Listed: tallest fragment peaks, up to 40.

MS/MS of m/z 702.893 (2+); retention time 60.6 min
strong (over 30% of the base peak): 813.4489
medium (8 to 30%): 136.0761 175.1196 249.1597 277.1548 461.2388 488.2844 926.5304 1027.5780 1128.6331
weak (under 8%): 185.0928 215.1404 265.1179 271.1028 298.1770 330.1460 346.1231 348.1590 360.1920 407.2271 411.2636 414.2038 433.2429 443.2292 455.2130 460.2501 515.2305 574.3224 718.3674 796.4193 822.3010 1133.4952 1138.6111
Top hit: LYTTLPLDEIAR
Probability: 0.99
Close rivals: none in contention
PTMs: none
Chemical formula: C64H105N15O20
Theoretical neutral mass: 1403.7660 Da
Intensity explained: 85%
From protein: Tyrosine--tRNA ligase (tyrS, Q57DI5)
Position in protein: 275-286
Identified fragments: 175.12: y1; 488.28: y4; 813.45: y7; 407.23: y7 2+; 926.53: y8; 1027.58: y9; 1128.63: y10; 277.15: b2; 796.42: y7-NH3; 360.19: b3-H2O; 461.24: b4-H2O; 574.32: b5-H2O; 249.16: a2; 215.14: internal TL; 265.12: internal YT; 455.21: internal PLDE; 136.08: imm(Y)

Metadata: The sample analysed here came from Brucella abortus. Conditions of this sample: strain: 104-M; material: cells. Proteins were digested with trypsin. Tandem mass spectra were obtained on Q Exactive.